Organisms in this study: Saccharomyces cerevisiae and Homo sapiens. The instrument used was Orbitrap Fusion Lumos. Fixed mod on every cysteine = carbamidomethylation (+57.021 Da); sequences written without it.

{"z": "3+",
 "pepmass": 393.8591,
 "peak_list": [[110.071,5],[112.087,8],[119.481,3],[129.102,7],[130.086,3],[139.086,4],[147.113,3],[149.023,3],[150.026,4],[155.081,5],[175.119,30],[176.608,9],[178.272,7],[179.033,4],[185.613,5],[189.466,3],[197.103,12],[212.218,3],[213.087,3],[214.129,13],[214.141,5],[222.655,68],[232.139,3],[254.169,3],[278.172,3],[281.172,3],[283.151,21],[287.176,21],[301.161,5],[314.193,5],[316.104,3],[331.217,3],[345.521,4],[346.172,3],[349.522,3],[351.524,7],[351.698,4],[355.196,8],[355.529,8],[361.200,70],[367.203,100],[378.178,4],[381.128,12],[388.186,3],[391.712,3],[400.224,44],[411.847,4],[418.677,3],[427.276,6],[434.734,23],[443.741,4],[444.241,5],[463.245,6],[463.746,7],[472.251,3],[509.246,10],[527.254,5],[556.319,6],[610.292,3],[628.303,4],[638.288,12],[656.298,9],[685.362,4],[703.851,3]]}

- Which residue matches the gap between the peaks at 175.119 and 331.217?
  With a residue mass of 156.101, arginine (R) matches the gap of 156.098.

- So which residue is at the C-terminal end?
  Arginine, i.e. R.

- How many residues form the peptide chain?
  It has 9 residues.

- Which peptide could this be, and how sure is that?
  1. GRS[Phospho]PEEIRR [99%]

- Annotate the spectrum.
  parent-98^3+: 361.200
y3^2+: 222.655
y6^2+: 400.224
y1: 175.119
y7-98^2+: 434.734
y4^2+: 287.176
b3-98: 283.151
b2: 214.129
b6-98: 638.288
b3: 381.128
b2-17: 197.103
b5-98: 509.246
Imm-R-17: 112.087
y3-17: 427.276
y4-17: 556.319
y2-17: 314.193
y3-17^2+: 214.141
y5-17: 685.362
y5^2+: 351.698
y6-17^2+: 391.712
parent-17^3+: 388.186
y2: 331.217
y4-18^2+: 278.172